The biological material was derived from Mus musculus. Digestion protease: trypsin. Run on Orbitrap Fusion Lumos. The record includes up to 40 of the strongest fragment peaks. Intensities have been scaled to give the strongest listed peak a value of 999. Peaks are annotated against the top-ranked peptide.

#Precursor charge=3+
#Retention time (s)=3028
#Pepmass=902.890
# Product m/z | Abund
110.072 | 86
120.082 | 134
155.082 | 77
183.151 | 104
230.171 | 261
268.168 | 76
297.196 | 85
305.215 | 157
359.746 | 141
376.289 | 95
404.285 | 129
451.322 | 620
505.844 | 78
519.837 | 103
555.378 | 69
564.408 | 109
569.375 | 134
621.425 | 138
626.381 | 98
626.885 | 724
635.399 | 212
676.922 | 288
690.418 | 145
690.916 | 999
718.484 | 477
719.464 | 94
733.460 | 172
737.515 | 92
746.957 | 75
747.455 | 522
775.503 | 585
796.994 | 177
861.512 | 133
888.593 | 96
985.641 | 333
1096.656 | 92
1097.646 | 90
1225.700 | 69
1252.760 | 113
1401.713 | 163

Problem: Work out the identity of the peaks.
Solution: 155.082 internal-GP, 268.168 internal-PLG, 305.215 cleaved tag, 359.746 y4++, 451.322 y1, 519.837 b4++, 564.408 y2, 569.375 b5++, 621.425 y3, 626.885 b6++, 690.916 b7++, 718.484 y4, 737.515 b1, 747.455 b8++, 775.503 y5, 796.994 b9++, 861.512 b10++, 888.593 y6, 985.641 y7, 1097.646 y8-NH3, 1252.760 b6

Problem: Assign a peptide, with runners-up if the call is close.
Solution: {"(+304.21)-K(+304.21)MGLVDQLVEPLGPGIK(+304.21)": "almost certain, 99%"}

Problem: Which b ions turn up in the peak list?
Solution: b1, b4, b5, b6, b7, b8, b9 and b10.

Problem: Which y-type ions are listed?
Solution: y1, y2, y3, y4, y5, y6 and y7.

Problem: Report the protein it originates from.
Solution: Trifunctional enzyme subunit alpha, mitochondrial (Hadha, Q8BMS1), residues 214 to 230.